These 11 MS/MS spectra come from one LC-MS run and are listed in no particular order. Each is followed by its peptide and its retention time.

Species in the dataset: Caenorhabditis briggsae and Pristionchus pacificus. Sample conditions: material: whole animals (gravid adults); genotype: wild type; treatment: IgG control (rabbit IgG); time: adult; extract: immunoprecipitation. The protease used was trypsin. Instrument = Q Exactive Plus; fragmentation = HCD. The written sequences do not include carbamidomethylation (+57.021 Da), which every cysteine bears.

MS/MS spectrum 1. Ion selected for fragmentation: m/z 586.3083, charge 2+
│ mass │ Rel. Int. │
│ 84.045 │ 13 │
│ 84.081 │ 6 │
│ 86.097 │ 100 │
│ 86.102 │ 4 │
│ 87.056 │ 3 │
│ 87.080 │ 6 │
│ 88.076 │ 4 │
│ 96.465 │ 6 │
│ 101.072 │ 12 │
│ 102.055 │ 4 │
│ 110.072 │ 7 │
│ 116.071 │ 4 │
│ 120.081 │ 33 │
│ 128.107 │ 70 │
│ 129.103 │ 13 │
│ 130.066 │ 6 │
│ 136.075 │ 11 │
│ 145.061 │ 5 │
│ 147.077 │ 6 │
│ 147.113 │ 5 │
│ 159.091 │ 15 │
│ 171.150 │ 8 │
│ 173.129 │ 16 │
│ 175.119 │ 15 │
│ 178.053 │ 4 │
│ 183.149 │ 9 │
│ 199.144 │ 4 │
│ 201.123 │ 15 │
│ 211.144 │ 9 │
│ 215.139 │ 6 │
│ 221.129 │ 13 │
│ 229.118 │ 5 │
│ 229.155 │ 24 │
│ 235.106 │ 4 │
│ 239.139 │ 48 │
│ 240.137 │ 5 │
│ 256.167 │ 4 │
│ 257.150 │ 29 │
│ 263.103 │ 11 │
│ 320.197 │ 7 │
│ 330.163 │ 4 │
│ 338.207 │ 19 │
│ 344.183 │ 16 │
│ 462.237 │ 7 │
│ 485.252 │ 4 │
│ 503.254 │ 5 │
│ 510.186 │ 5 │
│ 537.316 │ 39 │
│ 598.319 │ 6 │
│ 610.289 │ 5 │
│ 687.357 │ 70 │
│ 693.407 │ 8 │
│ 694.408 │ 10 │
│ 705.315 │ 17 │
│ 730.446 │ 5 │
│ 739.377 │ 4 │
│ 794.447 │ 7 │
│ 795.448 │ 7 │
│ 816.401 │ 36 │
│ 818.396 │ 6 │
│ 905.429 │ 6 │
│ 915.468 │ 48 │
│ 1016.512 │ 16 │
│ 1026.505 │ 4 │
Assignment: (+42.01)-LTVEPQTWR
Certainty: probable, 85%
Close rivals: other (outside chance, 15%)
Ions assigned:
  175.119 y1
  687.357 y5
  344.183 y5^2
  816.401 y6
  915.468 y7
  1016.512 y8
  257.150 b2
  239.139 b2-18
  338.207 b3-18
  128.107 a1
  229.155 a2
  173.129 internal TV-28
  201.123 internal TV
  229.118 internal VE
  84.045 imm. E-18
  86.097 imm. L/I
  101.072 imm. Q
  102.055 imm. E
  159.091 imm. W
tR = 75.9 min

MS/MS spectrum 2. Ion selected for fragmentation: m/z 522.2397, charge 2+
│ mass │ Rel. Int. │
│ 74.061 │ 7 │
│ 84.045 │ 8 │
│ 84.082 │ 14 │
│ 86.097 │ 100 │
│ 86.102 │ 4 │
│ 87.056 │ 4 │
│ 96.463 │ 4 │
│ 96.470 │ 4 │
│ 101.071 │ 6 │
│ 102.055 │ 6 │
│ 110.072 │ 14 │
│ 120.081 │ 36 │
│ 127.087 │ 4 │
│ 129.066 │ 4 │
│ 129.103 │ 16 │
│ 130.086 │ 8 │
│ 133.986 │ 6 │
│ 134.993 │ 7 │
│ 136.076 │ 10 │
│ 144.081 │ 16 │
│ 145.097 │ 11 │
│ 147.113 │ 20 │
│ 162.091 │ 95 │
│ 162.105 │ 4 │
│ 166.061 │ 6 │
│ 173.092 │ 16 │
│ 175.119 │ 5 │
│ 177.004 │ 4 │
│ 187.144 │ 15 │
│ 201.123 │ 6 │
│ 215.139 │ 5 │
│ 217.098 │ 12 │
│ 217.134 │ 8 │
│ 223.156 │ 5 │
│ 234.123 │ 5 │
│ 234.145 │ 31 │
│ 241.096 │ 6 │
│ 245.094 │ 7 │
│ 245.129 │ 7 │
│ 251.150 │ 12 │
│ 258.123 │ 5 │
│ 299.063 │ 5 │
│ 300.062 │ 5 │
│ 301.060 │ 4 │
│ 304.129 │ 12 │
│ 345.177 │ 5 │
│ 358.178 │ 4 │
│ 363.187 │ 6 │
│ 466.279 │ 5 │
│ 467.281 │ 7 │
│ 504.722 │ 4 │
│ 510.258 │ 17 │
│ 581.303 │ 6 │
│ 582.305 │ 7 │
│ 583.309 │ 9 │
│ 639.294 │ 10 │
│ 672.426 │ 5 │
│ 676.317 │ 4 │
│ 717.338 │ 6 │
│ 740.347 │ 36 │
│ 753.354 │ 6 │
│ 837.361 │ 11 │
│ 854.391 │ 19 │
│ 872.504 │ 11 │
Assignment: (+42.01)-FNTEFESK
Certainty: probable, 85%
Close rivals: other (outside chance, 15%)
Ions assigned:
  147.113 y1
  234.145 y2
  363.187 y3
  510.258 y4
  639.294 y5
  740.347 y6
  854.391 y7
  304.129 b2
  129.103 y1-18
  130.086 y1-17
  345.177 y3-18
  837.361 y7-17
  162.091 a1
  74.061 imm. T
  84.045 imm. E-18
  84.082 imm. K-17
  87.056 imm. N
  102.055 imm. E
  120.081 imm. F
tR = 68.5 min

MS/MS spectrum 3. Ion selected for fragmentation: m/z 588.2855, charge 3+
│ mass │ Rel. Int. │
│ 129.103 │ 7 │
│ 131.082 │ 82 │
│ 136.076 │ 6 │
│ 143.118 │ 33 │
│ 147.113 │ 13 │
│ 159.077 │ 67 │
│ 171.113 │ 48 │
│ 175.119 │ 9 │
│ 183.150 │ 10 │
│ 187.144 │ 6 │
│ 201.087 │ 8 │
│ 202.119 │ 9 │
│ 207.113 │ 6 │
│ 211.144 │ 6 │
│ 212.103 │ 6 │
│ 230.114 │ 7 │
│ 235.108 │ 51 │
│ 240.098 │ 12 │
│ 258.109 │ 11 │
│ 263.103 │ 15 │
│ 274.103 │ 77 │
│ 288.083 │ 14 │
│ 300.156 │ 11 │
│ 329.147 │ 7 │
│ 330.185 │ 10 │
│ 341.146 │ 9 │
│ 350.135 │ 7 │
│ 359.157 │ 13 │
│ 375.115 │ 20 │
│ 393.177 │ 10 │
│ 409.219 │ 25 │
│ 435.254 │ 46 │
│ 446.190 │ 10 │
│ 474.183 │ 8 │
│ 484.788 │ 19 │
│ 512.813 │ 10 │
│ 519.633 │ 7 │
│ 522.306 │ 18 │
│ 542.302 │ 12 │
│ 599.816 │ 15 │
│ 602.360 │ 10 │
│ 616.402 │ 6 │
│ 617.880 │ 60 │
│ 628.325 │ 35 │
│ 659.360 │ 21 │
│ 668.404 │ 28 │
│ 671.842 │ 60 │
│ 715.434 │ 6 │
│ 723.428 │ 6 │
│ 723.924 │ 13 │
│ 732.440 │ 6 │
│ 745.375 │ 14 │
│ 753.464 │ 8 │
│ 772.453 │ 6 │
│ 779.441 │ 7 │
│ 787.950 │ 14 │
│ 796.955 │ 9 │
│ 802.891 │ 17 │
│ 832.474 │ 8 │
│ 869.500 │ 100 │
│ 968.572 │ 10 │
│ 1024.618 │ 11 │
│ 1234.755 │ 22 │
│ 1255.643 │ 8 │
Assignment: SADFSGN(+0.98)DVPLHISFR
Certainty: secure, 99%
Ions assigned:
  175.119 y1
  409.219 y3
  522.306 y4
  659.360 y5
  330.185 y5^2
  772.453 y6
  869.500 y7
  435.254 y7^2
  968.572 y8
  484.788 y8^2
  542.302 y9^2
  599.816 y10^2
  1255.643 y11
  628.325 y11^2
  671.842 y12^2
  745.375 y13^2
  802.891 y14^2
  159.077 b2
  274.103 b3
  131.082 a2
  183.150 internal PL-28
  207.113 internal FS-28
  211.144 internal PL
  235.108 internal FS
  263.103 internal DF
  288.083 internal GN(+0.98)D
  350.135 internal DFS
  375.115 internal SGN(+0.98)D
tR = 81.8 min

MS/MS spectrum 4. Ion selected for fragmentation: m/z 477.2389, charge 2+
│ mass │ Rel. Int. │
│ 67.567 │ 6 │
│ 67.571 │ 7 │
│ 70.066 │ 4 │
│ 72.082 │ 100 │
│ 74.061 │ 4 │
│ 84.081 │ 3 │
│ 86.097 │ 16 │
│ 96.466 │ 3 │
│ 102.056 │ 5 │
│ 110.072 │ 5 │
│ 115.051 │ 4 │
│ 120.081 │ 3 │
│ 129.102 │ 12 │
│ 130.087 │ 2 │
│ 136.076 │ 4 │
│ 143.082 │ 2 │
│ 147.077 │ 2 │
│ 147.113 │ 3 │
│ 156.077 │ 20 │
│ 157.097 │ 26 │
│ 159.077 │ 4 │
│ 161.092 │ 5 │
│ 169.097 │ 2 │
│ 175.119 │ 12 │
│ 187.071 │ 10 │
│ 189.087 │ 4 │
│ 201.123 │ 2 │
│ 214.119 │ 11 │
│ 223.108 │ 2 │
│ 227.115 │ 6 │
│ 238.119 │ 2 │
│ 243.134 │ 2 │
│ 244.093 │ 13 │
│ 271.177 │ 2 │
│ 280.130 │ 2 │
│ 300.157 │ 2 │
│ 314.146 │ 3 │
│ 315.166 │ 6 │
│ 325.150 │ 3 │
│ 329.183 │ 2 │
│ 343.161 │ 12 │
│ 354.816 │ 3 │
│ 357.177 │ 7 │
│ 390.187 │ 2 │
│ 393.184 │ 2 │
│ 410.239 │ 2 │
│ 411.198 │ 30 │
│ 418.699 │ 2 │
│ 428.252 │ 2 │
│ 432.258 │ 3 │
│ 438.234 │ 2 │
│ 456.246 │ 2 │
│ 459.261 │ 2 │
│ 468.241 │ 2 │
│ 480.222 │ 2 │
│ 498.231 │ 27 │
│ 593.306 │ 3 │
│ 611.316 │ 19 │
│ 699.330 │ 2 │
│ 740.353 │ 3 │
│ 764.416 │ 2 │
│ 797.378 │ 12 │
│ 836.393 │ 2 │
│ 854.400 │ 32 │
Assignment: VGGELSPSAH
Certainty: secure, 99%
Ions assigned:
  156.077 y1
  227.115 y2
  314.146 y3
  411.198 y4
  498.231 y5
  611.316 y6
  740.353 y7
  797.378 y8
  854.400 y9
  157.097 b2
  214.119 b3
  343.161 b4
  456.246 b5
  393.184 y4-18
  480.222 y5-18
  593.306 y6-18
  390.187 y8-18^2
  836.393 y9-18
  418.699 y9-18^2
  325.150 b4-18
  438.234 b5-18
  129.102 a2
  315.166 a4
  428.252 a5
  115.051 internal GG
  159.077 internal SA
  187.071 internal GE
  201.123 internal LS
  243.134 internal EL
  244.093 internal GGE
  300.157 internal GEL
  357.177 internal GGEL
  70.066 imm. P
  72.082 imm. V
  86.097 imm. L/I
  102.056 imm. E
  110.072 imm. H
tR = 31.3 min

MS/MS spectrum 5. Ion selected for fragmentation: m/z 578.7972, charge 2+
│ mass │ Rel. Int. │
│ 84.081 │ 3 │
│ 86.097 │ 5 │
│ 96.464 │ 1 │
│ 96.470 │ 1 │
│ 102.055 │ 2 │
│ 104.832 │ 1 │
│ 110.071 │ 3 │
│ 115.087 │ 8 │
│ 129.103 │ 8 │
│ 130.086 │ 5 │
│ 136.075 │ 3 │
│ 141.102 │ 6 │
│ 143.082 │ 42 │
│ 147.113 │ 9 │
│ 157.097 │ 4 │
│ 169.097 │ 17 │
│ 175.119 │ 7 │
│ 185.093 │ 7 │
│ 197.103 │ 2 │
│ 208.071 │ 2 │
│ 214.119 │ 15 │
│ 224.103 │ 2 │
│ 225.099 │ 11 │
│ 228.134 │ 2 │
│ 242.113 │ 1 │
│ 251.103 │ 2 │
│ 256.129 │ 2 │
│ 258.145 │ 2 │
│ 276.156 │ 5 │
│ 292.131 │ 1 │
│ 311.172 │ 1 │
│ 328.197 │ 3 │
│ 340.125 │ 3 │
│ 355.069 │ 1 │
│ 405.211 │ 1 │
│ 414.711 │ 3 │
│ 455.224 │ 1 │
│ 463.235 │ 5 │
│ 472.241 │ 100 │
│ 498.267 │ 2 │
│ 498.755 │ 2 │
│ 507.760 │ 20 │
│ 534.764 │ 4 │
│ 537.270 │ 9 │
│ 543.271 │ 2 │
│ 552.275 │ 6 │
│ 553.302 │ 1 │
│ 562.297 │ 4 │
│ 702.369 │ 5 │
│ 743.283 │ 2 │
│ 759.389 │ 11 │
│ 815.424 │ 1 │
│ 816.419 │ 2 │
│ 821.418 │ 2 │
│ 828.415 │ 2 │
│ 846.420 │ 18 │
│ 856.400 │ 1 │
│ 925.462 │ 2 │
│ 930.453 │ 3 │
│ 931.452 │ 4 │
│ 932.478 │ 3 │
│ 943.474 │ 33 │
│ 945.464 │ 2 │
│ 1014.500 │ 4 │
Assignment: AAAPSGPSLEEK
Certainty: secure, 99%
Ions assigned:
  147.113 y1
  276.156 y2
  702.369 y6
  759.389 y7
  846.420 y8
  943.474 y9
  472.241 y9^2
  507.760 y10^2
  143.082 b2
  214.119 b3
  311.172 b4
  455.224 b6
  552.275 b7
  129.103 y1-18
  130.086 y1-17
  258.145 y2-18
  828.415 y8-18
  414.711 y8-18^2
  925.462 y9-18
  463.235 y9-18^2
  498.755 y10-18^2
  534.764 y11-17^2
  115.087 a2
  141.102 internal AP-28
  157.097 internal PS-28
  169.097 internal AP
  185.093 internal PS
  224.103 internal PSG-18
  242.113 internal PSG
  256.129 internal APS
  84.081 imm. K-17
  86.097 imm. L/I
  102.055 imm. E
tR = 37.1 min

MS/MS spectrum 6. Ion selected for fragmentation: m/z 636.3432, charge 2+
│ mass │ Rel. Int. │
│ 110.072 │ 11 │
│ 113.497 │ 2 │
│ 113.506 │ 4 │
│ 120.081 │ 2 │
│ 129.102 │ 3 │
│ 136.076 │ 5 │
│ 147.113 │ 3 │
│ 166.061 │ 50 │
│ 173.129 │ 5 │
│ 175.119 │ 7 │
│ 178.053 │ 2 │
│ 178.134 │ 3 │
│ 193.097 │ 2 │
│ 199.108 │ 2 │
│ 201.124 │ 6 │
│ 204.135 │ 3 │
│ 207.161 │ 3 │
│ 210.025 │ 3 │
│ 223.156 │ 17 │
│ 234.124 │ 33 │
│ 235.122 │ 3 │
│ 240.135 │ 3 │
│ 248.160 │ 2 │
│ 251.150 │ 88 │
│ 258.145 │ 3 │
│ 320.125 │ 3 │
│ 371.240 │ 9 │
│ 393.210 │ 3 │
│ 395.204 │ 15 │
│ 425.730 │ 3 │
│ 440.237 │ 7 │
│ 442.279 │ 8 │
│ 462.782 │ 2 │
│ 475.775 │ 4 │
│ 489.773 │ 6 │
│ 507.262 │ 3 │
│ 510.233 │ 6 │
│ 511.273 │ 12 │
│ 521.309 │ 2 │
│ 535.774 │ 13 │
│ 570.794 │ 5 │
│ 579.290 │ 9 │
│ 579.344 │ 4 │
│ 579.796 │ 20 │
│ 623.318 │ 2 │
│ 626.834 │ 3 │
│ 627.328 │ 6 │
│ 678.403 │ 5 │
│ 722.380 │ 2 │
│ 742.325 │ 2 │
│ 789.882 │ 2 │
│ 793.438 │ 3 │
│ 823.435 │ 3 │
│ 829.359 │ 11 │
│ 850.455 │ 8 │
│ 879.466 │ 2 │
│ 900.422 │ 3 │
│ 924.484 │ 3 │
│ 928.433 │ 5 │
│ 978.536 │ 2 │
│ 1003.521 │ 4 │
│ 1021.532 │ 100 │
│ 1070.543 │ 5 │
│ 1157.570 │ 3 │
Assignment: IHPTTVIN(+0.98)GYR
Certainty: secure, 99%
Ions assigned:
  175.119 y1
  395.204 y3
  510.233 y4
  623.318 y5
  722.380 y6
  823.435 y7
  924.484 y8
  1021.532 y9
  511.273 y9^2
  579.796 y10^2
  251.150 b2
  1003.521 y9-18
  570.794 y10-18^2
  223.156 a2
  627.328 precursor-18^2
  173.129 internal TV-28
  199.108 internal PT
  201.124 internal TV
  110.072 imm. H
  136.076 imm. Y
tR = 46.5 min

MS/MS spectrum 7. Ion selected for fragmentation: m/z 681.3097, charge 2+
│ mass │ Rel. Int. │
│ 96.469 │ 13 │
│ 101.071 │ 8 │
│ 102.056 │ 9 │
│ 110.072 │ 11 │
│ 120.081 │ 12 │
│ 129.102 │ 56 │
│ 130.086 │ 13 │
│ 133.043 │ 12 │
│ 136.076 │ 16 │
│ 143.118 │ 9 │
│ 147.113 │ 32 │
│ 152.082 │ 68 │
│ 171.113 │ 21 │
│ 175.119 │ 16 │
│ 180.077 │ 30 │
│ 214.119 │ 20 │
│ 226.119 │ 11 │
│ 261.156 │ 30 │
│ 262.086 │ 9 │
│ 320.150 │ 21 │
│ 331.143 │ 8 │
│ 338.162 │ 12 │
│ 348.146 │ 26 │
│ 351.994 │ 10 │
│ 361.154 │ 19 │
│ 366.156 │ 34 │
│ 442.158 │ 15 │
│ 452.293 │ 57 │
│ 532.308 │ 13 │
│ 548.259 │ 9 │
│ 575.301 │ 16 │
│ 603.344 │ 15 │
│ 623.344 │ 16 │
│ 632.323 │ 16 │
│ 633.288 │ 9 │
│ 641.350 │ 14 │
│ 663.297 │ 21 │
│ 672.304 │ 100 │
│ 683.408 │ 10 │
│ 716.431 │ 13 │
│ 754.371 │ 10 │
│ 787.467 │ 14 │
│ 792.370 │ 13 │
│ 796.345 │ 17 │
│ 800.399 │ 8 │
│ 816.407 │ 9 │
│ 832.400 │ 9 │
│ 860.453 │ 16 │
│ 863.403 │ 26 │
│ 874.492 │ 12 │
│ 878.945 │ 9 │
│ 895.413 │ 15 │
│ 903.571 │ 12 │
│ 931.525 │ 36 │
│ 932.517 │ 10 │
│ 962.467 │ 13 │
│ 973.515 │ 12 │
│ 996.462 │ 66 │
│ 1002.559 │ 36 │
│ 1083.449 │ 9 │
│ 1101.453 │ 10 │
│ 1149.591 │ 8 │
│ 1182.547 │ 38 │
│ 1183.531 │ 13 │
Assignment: (+42.01)-HWTVYNEENK
Certainty: probable, 85%
Close rivals: other (outside chance, 15%)
Ions assigned:
  147.113 y1
  261.156 y2
  633.288 y5
  796.345 y6
  895.413 y7
  996.462 y8
  1182.547 y9
  180.077 b1
  366.156 b2
  1101.453 b8
  129.102 y1-18
  130.086 y1-17
  348.146 b2-18
  548.259 b4-18
  1083.449 b8-18
  152.082 a1
  338.162 a2
  672.304 precursor-18^2
  102.056 imm. E
  110.072 imm. H
  136.076 imm. Y
tR = 56.4 min

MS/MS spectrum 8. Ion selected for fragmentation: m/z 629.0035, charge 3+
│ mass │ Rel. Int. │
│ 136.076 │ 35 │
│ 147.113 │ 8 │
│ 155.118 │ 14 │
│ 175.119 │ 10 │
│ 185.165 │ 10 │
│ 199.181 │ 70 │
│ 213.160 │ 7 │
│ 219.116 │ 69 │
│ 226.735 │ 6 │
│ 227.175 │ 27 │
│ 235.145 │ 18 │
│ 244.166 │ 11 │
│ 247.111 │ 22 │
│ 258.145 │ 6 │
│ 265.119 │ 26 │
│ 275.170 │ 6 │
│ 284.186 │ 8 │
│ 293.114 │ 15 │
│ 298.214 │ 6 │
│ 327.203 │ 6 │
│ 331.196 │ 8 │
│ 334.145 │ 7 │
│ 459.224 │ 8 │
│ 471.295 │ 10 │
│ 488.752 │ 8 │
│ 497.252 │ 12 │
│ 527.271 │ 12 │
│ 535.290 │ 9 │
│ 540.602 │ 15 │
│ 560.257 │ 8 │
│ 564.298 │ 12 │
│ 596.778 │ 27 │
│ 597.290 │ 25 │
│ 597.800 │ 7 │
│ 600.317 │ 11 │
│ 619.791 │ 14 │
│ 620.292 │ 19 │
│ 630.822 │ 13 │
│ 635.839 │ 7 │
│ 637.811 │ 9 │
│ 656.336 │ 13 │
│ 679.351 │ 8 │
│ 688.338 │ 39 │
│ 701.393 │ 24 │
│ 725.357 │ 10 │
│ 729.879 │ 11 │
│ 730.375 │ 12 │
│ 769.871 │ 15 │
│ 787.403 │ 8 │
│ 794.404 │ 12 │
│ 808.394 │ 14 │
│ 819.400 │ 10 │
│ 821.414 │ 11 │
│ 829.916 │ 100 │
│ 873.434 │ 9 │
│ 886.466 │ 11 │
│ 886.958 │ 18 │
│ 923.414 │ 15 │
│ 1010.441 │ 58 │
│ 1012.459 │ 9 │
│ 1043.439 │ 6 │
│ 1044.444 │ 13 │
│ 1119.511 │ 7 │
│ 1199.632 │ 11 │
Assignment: IIAETSAPTKN(+0.98)GETPVQK
Certainty: probable, 95%
Ions assigned:
  147.113 y1
  275.170 y2
  471.295 y4
  701.393 y6
  873.434 y8
  1199.632 y11
  600.317 y11^2
  635.839 y12^2
  679.351 y13^2
  729.879 y14^2
  794.404 y15^2
  829.916 y16^2
  886.466 y17^2
  227.175 b2
  298.214 b3
  564.298 b11^2
  258.145 y2-17
  821.414 y16-17^2
  199.181 a2
  327.203 internal PTK
  730.375 y14^2 13C
tR = 41.4 min

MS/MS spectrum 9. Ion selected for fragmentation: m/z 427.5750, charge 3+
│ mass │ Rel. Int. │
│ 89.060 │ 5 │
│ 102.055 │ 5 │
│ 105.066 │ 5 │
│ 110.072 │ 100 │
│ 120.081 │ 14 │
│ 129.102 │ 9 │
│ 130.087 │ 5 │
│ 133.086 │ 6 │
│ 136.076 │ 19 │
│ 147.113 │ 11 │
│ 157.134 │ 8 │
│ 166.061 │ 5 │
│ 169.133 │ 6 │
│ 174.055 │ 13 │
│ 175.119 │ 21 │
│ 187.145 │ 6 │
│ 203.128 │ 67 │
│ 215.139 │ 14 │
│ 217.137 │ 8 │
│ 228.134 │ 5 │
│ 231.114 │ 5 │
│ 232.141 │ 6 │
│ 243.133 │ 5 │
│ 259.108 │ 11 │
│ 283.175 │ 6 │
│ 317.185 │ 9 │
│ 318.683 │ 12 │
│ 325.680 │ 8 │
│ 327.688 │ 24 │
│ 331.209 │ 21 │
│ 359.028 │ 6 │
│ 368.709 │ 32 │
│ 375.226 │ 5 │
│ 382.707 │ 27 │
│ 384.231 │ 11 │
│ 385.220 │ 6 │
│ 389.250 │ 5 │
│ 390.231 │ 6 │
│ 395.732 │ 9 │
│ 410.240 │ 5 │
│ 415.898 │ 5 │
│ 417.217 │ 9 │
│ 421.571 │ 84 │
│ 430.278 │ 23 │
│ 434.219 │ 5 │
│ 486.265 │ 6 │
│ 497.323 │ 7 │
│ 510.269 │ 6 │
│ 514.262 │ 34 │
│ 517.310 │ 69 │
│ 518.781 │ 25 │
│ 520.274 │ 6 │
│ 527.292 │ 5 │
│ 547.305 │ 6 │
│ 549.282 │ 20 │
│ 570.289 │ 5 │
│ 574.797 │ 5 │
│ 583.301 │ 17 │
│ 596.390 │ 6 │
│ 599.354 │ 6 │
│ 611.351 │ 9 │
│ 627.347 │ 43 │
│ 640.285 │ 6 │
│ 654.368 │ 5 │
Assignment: LRDEIHSVVGR
Certainty: secure, 99%
Ions assigned:
  175.119 y1
  232.141 y2
  331.209 y3
  430.278 y4
  517.310 y5
  654.368 y6
  327.688 y6^2
  384.231 y7^2
  385.220 b3
  514.262 b4
  627.347 b5
  382.707 b6^2
  318.683 y6-18^2
  375.226 y7-18^2
  417.217 b7-18^2
  486.265 a4
  599.354 a5
  421.571 precursor-18^3
  215.139 internal EI-28
  243.133 internal EI
  102.055 imm. E
  110.072 imm. H
tR = 38.5 min

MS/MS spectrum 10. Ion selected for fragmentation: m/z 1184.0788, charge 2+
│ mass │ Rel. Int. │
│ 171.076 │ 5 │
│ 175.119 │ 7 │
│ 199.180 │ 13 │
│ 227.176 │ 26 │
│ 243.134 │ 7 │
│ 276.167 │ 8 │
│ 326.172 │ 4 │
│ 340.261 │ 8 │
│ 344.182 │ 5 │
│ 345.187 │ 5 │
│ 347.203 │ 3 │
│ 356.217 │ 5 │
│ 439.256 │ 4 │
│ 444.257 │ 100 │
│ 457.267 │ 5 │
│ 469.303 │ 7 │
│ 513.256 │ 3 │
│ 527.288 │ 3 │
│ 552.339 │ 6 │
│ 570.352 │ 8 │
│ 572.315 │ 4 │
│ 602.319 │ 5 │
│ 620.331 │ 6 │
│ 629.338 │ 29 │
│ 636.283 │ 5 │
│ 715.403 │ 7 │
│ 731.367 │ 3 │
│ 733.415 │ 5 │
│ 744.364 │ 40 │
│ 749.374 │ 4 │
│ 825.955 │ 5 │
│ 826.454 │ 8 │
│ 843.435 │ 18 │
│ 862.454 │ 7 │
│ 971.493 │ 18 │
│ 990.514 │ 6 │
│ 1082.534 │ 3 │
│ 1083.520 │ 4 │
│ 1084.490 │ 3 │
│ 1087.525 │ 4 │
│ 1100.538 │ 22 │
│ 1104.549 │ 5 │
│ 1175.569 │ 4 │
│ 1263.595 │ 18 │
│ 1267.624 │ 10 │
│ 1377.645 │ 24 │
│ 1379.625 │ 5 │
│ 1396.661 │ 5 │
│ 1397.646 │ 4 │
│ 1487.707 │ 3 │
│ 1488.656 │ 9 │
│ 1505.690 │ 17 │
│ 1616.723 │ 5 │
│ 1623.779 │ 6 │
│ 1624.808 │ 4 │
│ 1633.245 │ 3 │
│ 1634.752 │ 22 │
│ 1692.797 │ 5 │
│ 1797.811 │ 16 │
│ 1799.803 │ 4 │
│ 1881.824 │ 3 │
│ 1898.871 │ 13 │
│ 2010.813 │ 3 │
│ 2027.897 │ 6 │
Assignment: IIIETYEQNYEQVN(+0.98)GQPATR
Certainty: secure, 99%
Ions assigned:
  175.119 y1
  276.167 y2
  347.203 y3
  444.257 y4
  572.315 y5
  629.338 y6
  744.364 y7
  843.435 y8
  971.493 y9
  1100.538 y10
  1263.595 y11
  1377.645 y12
  1505.690 y13
  1634.752 y14
  1797.811 y15
  1898.871 y16
  2027.897 y17
  227.176 b2
  340.261 b3
  469.303 b4
  570.352 b5
  733.415 b6
  862.454 b7
  990.514 b8
  1104.549 b9
  1267.624 b10
  1396.661 b11
  1623.779 b13
  1082.534 y10-18
  1083.520 y10-17
  1487.707 y13-18
  1488.656 y13-17
  1616.723 y14-18
  1881.824 y16-17
  552.339 b5-18
  715.403 b6-18
  1087.525 b9-17
  1379.625 b11-17
  199.180 a2
  1175.569 precursor-17^2
  243.134 internal IE
  326.172 internal IET-18
  344.182 internal IET
  356.217 internal IIE
  457.267 internal IIET
tR = 76.9 min

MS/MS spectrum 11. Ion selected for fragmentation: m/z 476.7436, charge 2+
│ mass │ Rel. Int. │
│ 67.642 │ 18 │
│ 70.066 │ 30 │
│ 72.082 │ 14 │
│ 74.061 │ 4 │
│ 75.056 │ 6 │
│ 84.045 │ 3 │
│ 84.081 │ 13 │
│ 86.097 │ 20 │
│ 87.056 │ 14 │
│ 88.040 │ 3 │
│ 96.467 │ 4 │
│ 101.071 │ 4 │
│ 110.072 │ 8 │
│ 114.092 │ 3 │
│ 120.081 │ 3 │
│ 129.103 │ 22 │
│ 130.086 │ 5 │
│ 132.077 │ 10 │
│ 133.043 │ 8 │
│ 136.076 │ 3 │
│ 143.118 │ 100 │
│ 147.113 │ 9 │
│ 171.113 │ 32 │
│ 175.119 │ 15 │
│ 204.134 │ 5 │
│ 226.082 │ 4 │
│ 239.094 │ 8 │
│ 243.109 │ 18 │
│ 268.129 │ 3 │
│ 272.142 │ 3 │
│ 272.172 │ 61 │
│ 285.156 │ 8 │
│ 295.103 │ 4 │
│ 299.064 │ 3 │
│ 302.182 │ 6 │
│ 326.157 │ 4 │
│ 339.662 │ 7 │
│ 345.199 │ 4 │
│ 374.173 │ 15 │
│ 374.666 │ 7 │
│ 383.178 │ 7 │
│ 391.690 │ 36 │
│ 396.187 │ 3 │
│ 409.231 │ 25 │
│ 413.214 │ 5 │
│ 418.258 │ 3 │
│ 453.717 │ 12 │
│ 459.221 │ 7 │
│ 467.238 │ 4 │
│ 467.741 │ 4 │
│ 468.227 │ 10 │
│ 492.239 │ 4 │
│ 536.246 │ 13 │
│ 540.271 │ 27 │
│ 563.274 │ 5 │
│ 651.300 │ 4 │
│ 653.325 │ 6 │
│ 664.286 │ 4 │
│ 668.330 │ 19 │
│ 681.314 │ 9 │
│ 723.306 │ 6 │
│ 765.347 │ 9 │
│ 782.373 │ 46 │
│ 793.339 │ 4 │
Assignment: GINQMHPR
Certainty: secure, 99%
Ions assigned:
  175.119 y1
  272.172 y2
  409.231 y3
  540.271 y4
  668.330 y5
  782.373 y6
  391.690 y6^2
  171.113 b2
  285.156 b3
  413.214 b4
  681.314 b6
  651.300 y5-17
  326.157 y5-17^2
  765.347 y6-17
  383.178 y6-17^2
  268.129 b3-17
  396.187 b4-17
  664.286 b6-17
  143.118 a2
  467.741 precursor-18^2
  468.227 precursor-17^2
  243.109 internal NQ
  70.066 imm. P
  84.045 imm. Q-17
  86.097 imm. L/I
  87.056 imm. N
  101.071 imm. Q
  110.072 imm. H
tR = 19.9 min